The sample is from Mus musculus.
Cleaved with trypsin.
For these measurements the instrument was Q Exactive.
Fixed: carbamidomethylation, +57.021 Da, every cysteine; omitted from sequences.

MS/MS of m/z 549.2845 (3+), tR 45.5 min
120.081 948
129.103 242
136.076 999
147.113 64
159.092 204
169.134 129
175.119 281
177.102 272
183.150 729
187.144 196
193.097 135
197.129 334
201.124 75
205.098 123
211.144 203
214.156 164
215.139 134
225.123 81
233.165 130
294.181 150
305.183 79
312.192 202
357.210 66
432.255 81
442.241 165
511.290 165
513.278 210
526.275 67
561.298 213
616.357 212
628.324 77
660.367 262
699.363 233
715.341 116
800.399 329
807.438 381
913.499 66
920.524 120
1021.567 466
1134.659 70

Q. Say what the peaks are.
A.
y1 147.113
y3 305.183
y4 442.241
y5 513.278
y6 699.363
y7 800.399
y8 913.499
y1-H2O 129.103
y2-NH3 201.124
b2-NH3 225.123
b7-H2O 715.341
a2 214.156
immonium F 120.081
immonium W 159.092

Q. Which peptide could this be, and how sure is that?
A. QLGFESALTWAHSAK - high, 99%

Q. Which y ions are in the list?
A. y1, y3, y4, y5, y6, y7 and y8.

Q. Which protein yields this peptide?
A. Lysyl oxidase homolog 4 (Loxl4, Q924C6), residues 74 to 88.

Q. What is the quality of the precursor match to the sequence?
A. The calculated m/z comes out at 549.2826, for an error of +3.4 ppm.

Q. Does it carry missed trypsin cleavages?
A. There are none.